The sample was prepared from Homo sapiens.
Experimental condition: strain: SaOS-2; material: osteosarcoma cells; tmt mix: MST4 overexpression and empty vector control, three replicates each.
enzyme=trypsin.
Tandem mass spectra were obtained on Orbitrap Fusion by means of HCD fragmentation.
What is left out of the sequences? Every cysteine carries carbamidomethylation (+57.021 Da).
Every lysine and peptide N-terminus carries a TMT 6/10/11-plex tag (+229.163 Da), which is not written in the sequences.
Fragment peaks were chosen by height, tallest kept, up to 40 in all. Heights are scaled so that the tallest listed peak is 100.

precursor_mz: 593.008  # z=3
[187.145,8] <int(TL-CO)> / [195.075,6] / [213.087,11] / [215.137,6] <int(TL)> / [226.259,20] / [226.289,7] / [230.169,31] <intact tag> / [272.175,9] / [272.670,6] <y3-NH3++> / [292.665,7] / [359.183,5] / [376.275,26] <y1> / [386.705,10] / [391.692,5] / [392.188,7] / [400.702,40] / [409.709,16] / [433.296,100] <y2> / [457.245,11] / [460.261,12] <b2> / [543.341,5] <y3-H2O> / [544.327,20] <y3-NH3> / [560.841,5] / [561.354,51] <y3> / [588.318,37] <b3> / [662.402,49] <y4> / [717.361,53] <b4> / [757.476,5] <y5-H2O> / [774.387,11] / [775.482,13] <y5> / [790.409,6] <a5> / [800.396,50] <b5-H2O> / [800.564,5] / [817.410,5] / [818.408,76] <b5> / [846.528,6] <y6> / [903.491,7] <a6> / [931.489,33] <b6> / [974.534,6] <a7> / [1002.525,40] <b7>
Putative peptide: ETQETLALTQGK
Reliability: very high
PTMs: only the fixed ones
Monoisotopic mass: 1776.0035 Da
Intensity explained: 78%
Order not shown by the fragments: E1-T2